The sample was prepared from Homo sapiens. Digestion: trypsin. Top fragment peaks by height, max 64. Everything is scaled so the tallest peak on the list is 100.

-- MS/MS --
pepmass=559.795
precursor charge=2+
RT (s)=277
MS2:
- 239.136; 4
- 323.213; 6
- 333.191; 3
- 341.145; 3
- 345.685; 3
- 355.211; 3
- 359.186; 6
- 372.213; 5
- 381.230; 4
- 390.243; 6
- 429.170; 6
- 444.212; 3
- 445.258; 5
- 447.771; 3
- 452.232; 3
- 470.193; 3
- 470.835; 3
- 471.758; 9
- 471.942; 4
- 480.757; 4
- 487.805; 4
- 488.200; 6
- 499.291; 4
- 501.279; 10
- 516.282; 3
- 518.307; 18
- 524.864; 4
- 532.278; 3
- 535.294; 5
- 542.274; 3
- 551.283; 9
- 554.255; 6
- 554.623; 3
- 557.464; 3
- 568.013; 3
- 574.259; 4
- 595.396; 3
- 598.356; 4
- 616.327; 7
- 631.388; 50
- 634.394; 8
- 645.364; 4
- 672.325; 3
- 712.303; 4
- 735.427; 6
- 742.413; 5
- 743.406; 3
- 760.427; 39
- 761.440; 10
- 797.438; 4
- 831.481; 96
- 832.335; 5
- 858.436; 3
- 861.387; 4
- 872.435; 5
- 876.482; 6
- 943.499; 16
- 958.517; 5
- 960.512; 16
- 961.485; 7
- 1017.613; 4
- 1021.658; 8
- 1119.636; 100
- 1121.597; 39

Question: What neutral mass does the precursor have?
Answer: Subtract 1.00728 from the m/z and multiply the result by 2: 1117.575 Da.

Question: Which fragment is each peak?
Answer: b4-18 341.145, y6-17(2+) 372.213, y3 390.243, b5-18 470.193, y8-18(2+) 471.758, y8(2+) 480.757, b5 488.200, y4-17 501.279, y9(2+) 516.282, y4 518.307, precursor-17(2+) 551.283, y5 631.388, b7-17 712.303, y6-18 742.413, y6-17 743.406, y6 760.427, y7 831.481, y8-17 943.499, y8 960.512

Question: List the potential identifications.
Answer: SAEAELQSKR
Estimated probability: 99%

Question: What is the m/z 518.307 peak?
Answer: mz=518.307; ion=y4; description=the last 4 residues (QSKR), charge 1+

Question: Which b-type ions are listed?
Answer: b5.